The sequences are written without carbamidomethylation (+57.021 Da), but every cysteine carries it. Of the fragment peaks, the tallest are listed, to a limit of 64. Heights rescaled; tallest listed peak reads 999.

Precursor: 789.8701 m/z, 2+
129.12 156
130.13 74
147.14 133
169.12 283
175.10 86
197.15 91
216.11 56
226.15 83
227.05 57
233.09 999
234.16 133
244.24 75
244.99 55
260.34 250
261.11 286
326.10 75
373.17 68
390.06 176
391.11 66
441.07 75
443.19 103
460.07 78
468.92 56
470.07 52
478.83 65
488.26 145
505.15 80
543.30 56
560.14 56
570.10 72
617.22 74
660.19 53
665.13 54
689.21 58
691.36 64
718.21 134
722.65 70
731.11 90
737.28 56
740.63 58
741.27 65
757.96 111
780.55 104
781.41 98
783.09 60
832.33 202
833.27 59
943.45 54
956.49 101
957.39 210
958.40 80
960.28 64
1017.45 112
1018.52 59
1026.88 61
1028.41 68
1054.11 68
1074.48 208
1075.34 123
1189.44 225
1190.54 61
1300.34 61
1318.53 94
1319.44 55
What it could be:
  M[Oxidation]IEDGGQTNEDILK (confident)
Mods: oxidation on M1; Elemental formula: C64H107N17O27S; Monoisotopic mass: 1577.7243 Da; Intensity explained: 49%; Bonds covered: 11 of 13; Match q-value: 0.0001; Protein: RE62284p (Ced-12, Q8MS15); Position in protein: 139-152; Protein's organism: Drosophila melanogaster
Fragment annotation:
147.14: y1
373.17: y3
488.26: y4
617.22: y5
832.33: y7
960.28: y8
1017.45: y9
1074.48: y10
1189.44: y11
1318.53: y12
261.11: b2
390.06: b3
505.15: b4
1319.44: b12
129.12: y1-H2O
943.45: y8-NH3
233.09: a2
391.11: b3 isotope
833.27: y7 isotope
1018.52: y9 isotope
1075.34: y10 isotope
1190.54: y11 isotope

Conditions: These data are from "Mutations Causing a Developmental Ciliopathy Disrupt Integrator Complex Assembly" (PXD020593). The study covers Drosophila melanogaster and Homo sapiens. Sample details: strain: S2. Proteolytic enzyme: trypsin. Spectra were acquired on Orbitrap Fusion. Expect fragment mass errors of up to 0.5 m/z.